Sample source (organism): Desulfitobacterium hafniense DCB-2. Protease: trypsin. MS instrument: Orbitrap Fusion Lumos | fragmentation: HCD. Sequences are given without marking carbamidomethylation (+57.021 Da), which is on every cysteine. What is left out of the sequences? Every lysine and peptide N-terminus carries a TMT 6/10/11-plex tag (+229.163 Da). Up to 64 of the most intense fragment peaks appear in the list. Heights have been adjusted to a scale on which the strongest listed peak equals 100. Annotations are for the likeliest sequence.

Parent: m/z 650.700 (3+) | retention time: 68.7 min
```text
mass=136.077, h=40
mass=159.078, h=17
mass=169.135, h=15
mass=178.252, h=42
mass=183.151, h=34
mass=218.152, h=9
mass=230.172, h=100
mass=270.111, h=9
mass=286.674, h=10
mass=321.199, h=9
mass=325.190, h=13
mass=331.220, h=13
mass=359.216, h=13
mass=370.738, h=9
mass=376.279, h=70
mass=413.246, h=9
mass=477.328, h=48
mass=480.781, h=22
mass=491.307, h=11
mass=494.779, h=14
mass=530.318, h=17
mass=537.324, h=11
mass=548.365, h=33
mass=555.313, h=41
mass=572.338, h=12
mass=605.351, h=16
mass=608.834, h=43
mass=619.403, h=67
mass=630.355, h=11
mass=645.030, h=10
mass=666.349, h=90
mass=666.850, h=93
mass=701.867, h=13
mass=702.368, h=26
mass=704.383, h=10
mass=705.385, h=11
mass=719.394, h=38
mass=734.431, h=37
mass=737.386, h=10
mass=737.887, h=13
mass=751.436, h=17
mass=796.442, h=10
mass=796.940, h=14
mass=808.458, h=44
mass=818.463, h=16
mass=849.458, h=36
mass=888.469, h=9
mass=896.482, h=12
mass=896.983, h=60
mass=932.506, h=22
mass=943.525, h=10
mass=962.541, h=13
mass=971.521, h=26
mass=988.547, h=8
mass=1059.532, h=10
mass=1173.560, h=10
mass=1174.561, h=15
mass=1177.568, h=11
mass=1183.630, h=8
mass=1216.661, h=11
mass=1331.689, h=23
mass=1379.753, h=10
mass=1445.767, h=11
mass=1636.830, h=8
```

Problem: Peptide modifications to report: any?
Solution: No, none to report.

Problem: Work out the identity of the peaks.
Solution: 376.279 -> y1 +K; 477.328 -> y2 +T; 548.365 -> y3 +A; 619.403 -> y4 +A; 734.431 -> y5 +D; 849.458 -> y6 +D; 962.541 -> y7 +I; 796.442 -> y13²⁺; 359.216 -> b1 +E; 572.338 -> b3 +GR; 286.674 -> b3²⁺; 413.246 -> b6²⁺ +PVG; 988.547 -> b7 +Y; 494.779 -> b7²⁺; 1216.661 -> b9 +ID; 608.834 -> b9²⁺; 1331.689 -> b10 +D; 666.349 -> b10²⁺; 701.867 -> b11²⁺ +A; 737.386 -> b12²⁺ +A; 555.313 -> b3-NH3; 751.436 -> b5-NH3; 808.458 -> b6-NH3; 971.521 -> b7-NH3; 331.220 -> a1; 645.030 -> p-NH3³⁺; 136.077 -> imm(Y); 230.172 -> whole tag; 666.850 -> b10²⁺ isotope; 737.887 -> b12²⁺ isotope; 796.940 -> y13²⁺ isotope

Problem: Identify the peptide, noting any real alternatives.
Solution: {"EGRPVGYIDDAATK": "99%"}